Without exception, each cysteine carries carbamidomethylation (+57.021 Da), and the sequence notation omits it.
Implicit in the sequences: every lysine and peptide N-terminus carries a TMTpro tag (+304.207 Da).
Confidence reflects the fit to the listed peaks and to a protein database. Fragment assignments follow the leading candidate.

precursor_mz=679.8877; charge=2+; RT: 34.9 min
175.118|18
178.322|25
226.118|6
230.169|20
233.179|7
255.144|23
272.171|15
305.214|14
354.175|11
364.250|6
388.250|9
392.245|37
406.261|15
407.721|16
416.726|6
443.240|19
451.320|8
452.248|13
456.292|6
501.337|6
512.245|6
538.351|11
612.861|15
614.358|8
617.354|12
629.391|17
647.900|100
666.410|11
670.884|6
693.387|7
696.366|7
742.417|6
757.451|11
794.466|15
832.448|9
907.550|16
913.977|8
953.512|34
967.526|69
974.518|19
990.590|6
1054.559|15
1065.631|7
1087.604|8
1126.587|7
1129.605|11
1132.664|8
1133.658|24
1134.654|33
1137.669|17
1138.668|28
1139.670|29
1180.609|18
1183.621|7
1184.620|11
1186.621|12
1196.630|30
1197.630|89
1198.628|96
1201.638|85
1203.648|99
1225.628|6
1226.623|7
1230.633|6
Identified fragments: y1 +R (175.118) | y2 +P (272.171) | y4 +AL (456.292) | y6 +SA (614.358) | y7 +Q (742.417) | y9 +PQ (967.526) | b1 +S (392.245) | b3 +PQ (617.354) | b5 +QS (832.448) | b7 +AA (974.518) | b8 +L (1087.604) | y2-17 (255.144) | a1 (364.250) | p-18^2 (670.884) | tag ion (305.214)
Top hit: SPQQSAALPR (confidence 99%)
Molecular formula: C52[13C]7H100N16[15N]2O18; Calculated monoisotopic mass: 1357.7639 Da; Precursor error: -2.2 ppm; Bonds covered: 8 of 9; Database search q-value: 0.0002; From protein: Condensin-2 complex subunit H2 (NCAPH2, Q6IBW4); Observed mass: 1357.761 Da; Order taken from the database: P2-Q3

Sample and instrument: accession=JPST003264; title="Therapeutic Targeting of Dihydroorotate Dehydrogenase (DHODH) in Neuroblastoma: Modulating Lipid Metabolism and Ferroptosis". organism=Homo sapiens. The sample: strain: SK-N-BE(2)C; material: cells; medium: DMEM with 10% fetal bovine serum; mixed conditions: Regorafenib vs DMSO vehicle, DHODH shRNA knockdown vs LacZ control; fraction: fraction 7. Proteolytic enzyme: trypsin. Fragmentation: HCD; instrument: Orbitrap Fusion Lumos.